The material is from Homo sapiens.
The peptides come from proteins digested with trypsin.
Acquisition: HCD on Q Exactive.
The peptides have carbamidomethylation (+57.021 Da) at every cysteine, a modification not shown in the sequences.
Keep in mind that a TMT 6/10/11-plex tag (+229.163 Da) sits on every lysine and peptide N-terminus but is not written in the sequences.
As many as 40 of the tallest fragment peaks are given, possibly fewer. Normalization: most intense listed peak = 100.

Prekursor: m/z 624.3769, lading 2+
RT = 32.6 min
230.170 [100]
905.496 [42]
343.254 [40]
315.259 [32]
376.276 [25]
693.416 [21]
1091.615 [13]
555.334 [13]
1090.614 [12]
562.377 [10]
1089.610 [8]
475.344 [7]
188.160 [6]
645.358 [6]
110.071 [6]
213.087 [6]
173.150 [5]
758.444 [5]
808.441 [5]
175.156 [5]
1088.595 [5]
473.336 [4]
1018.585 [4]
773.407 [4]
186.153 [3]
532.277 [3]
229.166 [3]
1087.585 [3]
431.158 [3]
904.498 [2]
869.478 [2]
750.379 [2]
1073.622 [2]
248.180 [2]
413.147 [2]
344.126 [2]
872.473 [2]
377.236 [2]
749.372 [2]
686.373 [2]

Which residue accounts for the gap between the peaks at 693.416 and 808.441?
The residue mass of aspartate (D) is 115.027, which matches the gap of 115.025.

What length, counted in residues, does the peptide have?
Residue count: 7.

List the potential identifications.
LPDMSVK
P(correct): 0.99
Runners-up: none

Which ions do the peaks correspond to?
213.09 is internal PD, 230.17 is cleaved tag, 315.26 is a1, 343.25 is b1, 344.13 is internal PDM, 376.28 is y1, 431.16 is internal PDMS, 475.34 is y2, 555.33 is b3, 562.38 is y3, 686.37 is b4, 693.42 is y4, 773.41 is b5, 808.44 is y5, 872.47 is b6, 905.50 is y6

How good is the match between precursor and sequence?
The computed m/z is 624.3753; the error is therefore +2.5 ppm.

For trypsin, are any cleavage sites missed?
None.

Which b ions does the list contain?
b1, b3, b4, b5 and b6.